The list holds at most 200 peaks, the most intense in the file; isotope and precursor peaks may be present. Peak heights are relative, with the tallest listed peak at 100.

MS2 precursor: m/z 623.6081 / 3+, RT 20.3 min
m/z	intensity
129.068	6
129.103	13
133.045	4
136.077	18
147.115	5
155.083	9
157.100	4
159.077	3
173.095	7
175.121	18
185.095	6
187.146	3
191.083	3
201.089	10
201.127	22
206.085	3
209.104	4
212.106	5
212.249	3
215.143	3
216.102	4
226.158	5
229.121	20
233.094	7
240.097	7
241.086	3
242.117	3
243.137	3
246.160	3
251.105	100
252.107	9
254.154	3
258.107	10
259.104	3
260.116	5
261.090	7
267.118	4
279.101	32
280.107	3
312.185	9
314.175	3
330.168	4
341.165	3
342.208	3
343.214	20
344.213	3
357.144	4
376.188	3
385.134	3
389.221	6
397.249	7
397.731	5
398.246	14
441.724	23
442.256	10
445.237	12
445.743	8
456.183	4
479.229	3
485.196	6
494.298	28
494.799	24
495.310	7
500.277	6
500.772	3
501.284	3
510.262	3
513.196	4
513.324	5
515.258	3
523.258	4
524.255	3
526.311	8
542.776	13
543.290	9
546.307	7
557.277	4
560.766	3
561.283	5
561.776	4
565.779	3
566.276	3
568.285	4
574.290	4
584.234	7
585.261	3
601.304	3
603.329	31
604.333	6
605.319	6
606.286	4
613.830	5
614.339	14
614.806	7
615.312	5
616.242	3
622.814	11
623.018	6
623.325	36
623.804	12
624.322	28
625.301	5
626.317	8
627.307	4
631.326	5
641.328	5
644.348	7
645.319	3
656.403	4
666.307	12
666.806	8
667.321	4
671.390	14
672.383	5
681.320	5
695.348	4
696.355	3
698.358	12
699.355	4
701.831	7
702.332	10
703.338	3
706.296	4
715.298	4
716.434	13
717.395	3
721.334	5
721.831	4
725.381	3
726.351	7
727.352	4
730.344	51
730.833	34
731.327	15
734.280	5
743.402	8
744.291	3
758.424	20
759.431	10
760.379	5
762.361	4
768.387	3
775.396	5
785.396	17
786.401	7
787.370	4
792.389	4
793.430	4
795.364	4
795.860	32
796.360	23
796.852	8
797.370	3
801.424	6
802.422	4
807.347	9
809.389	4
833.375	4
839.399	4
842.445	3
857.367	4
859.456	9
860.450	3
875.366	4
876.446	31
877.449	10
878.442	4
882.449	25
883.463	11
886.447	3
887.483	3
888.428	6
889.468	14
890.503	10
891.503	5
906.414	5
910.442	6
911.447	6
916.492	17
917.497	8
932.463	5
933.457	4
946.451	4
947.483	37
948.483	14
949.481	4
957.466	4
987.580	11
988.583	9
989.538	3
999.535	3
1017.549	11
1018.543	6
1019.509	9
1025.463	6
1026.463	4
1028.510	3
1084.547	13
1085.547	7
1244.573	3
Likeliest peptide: DYMGASC[Carbamidomethyl]HAC[Carbamidomethyl]IGGTNVR (99%)
Modifications: carbamidomethylation on C7 and carbamidomethylation on C10; Formula: C74H117N25O26S3; Theoretical neutral mass: 1867.7764 Da; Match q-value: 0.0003; Protein match: Eukaryotic initiation factor 4A-I (EIF4A1, P60842); Organism: Homo sapiens; Cleavage: one end was not made by the enzyme
Fragment annotation:
- 133.045: imm. C(cam)
- 136.077: imm. Y
- 175.121: y1
- 216.102: internal-GAS
- 251.105: a2
- 252.107: a2 13C
- 261.090: b2-H2O
- 279.101: b2
- 280.107: b2 13C
- 385.134: internal-SC[Carbamidomethyl]H
- 542.776: y10++
- 546.307: y5
- 585.261: y16+++
- 603.329: y6
- 604.333: y6 13C
- 666.307: y12++
- 666.806: y12++ 13C
- 701.831: y13++
- 702.332: y13++ 13C
- 721.334: y14-H2O++
- 721.831: y14-H2O++ 13C
- 730.344: y14++
- 795.860: y15++
- 796.360: y15++ 13C
- 876.446: y8
- 877.449: y8 13C
- 947.483: y9
- 948.483: y9 13C
- 949.481: y9 13C2
- 1084.547: y10
- 1085.547: y10 13C
- 1244.573: y11

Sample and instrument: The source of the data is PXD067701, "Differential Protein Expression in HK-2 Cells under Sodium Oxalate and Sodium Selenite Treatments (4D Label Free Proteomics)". Source species: Homo sapiens. Urea lysis, FASP trypsin digestion; nanoLC (EASY nLC 1200, 30 cm C18, 150 min gradient) on Q Exactive HF-X, data-dependent acquisition, HCD top 60. The peptides come from proteins digested with trypsin. The fragments were produced by HCD.